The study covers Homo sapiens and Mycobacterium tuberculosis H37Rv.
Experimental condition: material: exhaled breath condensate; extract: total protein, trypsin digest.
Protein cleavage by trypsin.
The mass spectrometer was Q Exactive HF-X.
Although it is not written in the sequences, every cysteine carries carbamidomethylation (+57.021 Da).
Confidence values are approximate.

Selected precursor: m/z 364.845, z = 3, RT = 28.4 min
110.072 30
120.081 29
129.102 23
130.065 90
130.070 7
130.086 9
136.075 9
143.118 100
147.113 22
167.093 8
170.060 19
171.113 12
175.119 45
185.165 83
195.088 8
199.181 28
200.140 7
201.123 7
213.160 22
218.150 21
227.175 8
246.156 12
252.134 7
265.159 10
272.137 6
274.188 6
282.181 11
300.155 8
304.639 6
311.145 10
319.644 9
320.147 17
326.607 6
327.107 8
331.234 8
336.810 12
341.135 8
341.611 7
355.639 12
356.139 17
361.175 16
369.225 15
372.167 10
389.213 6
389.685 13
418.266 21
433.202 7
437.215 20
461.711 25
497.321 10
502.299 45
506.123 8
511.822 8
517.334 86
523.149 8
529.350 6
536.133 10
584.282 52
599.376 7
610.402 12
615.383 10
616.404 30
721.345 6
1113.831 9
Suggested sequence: GLGSGHFFDR
Certainty: confident
PTMs: none; Chemical formula: C49H69N15O14; Calculated mass: 1091.5148 Da; Explained intensity: 30%; Cleavages seen: 7 of 9; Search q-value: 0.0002; From protein: Probable acyl-CoA thioesterase II TesB1 (tesB1, O06135); Protein positions: 263-272; Organism: Mycobacterium tuberculosis; Precursor neutral mass: 1091.513 Da; Order not shown by the fragments: G1-L2, F8-D9
Fragment annotation: 143.12 -> a2, 584.28 -> y4, 175.12 -> y1, 110.07 -> imm. H, 120.08 -> imm. F, 461.71 -> y8²⁺, 437.22 -> y3, 361.18 -> y5²⁺, 389.69 -> y6²⁺, 171.11 -> b2, 433.20 -> y7²⁺, 200.14 -> a3, 721.35 -> y5, 272.14 -> y2-H2O